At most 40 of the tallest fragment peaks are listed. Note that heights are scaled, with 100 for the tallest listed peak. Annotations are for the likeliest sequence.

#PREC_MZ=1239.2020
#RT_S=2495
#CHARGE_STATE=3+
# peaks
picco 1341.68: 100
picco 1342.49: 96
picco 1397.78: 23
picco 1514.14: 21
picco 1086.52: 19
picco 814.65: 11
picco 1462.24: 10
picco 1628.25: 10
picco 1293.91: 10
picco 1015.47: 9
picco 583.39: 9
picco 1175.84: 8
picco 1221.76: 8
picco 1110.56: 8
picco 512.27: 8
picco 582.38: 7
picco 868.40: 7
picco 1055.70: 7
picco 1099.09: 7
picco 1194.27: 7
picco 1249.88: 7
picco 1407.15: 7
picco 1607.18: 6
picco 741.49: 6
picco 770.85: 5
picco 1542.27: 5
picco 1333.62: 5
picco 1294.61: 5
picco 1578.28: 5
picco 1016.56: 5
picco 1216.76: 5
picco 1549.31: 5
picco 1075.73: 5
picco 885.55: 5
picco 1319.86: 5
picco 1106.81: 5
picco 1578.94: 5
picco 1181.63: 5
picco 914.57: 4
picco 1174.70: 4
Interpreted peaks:
- 770.85: y15++
- 814.65: y16++
- 1194.27: y23++
- 1341.68: y26++
- 1514.14: y29++
- 1549.31: y30++
- 1628.25: y32++
- 1015.47: b11-H2O
- 1016.56: b11-H2O 13C
Candidate: EASDGTGASQEPPTTDSQEAQSPGHSSAGQEGEDTLR with an M+1 precursor (low, 60%); or EASDGTGASQEPPTTDSQEAQ(deam)SPGHSSAGQEGEDTLR (very low, 15%); or EASDGTGASQEPPTTDSQ(deam)EAQSPGHSSAGQEGEDTLR (very low, 5%)

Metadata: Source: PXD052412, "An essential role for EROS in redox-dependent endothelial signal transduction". The biological source of the sample is Homo sapiens. Conditions of this sample: strain: HUVEC; material: cells. Digested with trypsin. How were the spectra acquired? On LTQ Orbitrap Elite, using CID. Fragment masses are of low resolution, good to about 0.5 m/z.